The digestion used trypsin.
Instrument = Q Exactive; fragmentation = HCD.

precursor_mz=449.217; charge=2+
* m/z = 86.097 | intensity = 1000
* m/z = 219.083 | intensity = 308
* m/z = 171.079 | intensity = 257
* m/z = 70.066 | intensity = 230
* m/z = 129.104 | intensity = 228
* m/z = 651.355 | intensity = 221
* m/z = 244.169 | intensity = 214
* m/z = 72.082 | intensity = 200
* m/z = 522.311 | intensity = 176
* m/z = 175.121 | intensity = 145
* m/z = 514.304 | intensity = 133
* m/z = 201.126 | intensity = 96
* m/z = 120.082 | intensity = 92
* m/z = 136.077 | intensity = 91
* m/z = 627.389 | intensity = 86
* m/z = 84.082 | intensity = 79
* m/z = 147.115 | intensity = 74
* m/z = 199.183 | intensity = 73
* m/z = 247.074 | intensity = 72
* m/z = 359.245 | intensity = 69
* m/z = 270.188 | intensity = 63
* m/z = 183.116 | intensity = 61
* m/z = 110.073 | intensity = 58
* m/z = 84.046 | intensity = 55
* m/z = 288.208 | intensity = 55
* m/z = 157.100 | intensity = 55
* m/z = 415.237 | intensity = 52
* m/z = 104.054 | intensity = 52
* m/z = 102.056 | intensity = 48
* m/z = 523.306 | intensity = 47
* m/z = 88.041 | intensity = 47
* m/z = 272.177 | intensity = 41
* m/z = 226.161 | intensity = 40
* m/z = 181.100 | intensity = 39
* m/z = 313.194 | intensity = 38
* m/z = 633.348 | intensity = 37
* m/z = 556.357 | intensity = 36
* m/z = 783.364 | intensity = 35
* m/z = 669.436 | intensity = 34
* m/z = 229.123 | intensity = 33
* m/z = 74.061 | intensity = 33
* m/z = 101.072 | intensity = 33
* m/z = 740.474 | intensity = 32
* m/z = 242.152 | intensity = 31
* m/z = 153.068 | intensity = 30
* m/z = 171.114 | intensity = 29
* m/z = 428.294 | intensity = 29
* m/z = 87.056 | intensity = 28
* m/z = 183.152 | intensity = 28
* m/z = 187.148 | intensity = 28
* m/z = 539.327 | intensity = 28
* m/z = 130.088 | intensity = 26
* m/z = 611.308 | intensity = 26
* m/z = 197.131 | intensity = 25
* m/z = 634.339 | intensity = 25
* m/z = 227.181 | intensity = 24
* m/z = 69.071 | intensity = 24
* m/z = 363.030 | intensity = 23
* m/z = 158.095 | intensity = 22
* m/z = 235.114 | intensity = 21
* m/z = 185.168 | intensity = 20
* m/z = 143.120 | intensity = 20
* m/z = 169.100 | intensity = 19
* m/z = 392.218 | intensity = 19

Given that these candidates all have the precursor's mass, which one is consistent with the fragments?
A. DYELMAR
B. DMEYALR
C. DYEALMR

Answer: B, DMEYALR. How many b and y ions does each candidate match? 1 for A, 5 for B and 1 for C.

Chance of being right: 0.99
Peaks accounted for: 84.046 is imm. E-H2O, 86.097 is imm. L/I, 88.041 is a1, 102.056 is imm. E, 104.054 is imm. M, 136.077 is imm. Y, 158.095 is y1-NH3, 175.121 is y1, 219.083 is a2, 288.208 is y2, 359.245 is y3, 522.311 is y4, 633.348 is y5-H2O, 651.355 is y5